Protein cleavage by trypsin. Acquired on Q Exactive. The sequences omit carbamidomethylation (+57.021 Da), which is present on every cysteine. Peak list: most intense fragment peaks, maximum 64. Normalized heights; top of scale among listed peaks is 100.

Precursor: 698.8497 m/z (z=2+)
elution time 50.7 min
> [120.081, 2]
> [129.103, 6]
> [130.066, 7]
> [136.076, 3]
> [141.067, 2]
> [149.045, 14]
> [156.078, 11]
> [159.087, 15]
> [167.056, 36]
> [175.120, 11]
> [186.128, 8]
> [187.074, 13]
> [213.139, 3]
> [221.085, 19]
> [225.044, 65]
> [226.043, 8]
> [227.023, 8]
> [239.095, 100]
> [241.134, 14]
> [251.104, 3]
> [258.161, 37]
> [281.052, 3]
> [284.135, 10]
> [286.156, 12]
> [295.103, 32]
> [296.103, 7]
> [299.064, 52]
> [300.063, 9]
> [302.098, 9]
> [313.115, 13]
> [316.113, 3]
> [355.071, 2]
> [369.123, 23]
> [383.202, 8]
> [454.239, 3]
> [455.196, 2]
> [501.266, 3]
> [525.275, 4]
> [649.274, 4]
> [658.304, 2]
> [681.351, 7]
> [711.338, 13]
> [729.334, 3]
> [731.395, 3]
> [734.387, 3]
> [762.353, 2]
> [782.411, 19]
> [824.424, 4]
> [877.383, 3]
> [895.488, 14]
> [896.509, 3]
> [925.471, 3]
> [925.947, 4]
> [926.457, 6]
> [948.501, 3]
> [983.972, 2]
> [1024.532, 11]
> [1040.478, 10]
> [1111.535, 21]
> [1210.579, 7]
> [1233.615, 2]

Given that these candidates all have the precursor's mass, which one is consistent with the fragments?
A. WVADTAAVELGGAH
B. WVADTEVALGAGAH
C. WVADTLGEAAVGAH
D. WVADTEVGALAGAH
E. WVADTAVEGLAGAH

C

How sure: 99%
What each peak is:
y1: 156.078
a2: 258.161
y3: 284.135
b2: 286.156
y4: 383.202
y5: 454.239
y6: 525.275
y8: 711.338
y9: 824.424
y10: 925.471
y12: 1111.535